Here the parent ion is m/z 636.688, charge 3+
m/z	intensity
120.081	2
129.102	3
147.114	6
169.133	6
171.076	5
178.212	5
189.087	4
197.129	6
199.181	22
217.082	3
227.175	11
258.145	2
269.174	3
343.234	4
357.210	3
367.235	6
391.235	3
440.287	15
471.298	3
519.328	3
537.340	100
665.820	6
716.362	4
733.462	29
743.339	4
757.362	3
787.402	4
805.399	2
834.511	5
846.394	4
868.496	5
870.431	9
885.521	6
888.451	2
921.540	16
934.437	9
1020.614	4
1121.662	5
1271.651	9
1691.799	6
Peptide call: IIGDVSMATVSTPVPPPVK, confident
Modifications: none
Share of listed intensity explained: 78%
Measured neutral mass: 1907.042 Da
Order not shown by the fragments: G3-M7, P13-V14, P17-V18
Peak annotations:
129.10,y_1-H2O
147.11,y_1
169.13,int(PV-CO)
171.08,int(ST-H2O)
189.09,int(ST)
197.13,int(PV)
199.18,a_2
227.18,b_2
269.17,y_5(2+)
343.23,y_3
367.24,y_7(2+)
391.24,int(PVPP)
440.29,y_4
537.34,y_5
716.36,b_7
733.46,y_7
787.40,b_8
834.51,y_8
870.43,b_9-H2O
888.45,b_9
921.54,y_9
1020.61,y_10
1121.66,y_11

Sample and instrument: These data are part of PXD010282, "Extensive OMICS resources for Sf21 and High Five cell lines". Species listed for the study: Spodoptera frugiperda and Trichoplusia ni. Sample details: strain: High Five; material: cells; extract: tryptic peptides, high pH reversed-phase prefractionated; method: MaxQuant Andromeda peak list, HCD FTMS. The digesting enzyme was trypsin. Processing: isotope clusters collapsed and converted to charge 1; other peaks left as measured.